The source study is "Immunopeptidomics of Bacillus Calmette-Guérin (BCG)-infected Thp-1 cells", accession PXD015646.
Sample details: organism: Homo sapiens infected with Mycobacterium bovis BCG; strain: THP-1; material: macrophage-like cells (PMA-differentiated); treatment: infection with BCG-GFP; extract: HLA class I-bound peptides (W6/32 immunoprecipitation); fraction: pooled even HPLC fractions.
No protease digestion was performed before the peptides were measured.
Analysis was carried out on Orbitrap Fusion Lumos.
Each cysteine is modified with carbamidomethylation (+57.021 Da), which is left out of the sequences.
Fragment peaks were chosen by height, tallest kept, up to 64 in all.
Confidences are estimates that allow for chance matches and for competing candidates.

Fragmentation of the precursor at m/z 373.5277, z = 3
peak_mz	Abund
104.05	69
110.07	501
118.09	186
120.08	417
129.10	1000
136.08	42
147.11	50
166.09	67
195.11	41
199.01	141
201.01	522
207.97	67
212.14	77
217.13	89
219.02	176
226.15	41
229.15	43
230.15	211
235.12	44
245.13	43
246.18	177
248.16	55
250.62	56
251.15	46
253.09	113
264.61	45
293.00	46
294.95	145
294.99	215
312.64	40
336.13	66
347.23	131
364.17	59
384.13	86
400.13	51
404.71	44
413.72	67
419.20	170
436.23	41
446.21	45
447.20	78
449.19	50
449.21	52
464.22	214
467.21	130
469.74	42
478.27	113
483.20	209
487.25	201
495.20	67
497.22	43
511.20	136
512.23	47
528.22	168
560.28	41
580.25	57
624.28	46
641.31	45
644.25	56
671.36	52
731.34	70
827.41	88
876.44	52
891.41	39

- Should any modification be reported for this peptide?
  Yes, list oxidation on M2.

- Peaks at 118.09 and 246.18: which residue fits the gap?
  Spacing 128.09 -> lysine (K), residue mass 128.09.

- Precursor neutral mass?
  Taking the proton mass 1.00728 off the m/z and then multiplying by 3 gives 1117.561 Da.

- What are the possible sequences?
  1) KM[Oxidation]DHLMTKV - very strong, 99%

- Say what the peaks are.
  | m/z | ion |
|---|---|
| 118.09 | y1 |
| 246.18 | y2 |
| 347.23 | y3 |
| 478.27 | y4 |
| 528.22 | b4 |
| 264.61 | b4^2 |
| 641.31 | b5 |
| 229.15 | y2-NH3 |
| 212.14 | b2-CH4SO |
| 464.22 | b4-CH4SO |
| 511.20 | b4-NH3 |
| 624.28 | b5-NH3 |
| 312.64 | b5-NH3^2 |
| 400.13 | int M[Oxidation]DH |
| 497.22 | int DHLM |
| 104.05 | imm(M) |
| 110.07 | imm(H) |

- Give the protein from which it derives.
  FK506-binding protein 15 (FKBP15, Q5T1M5, Homo sapiens), residues 529 to 537.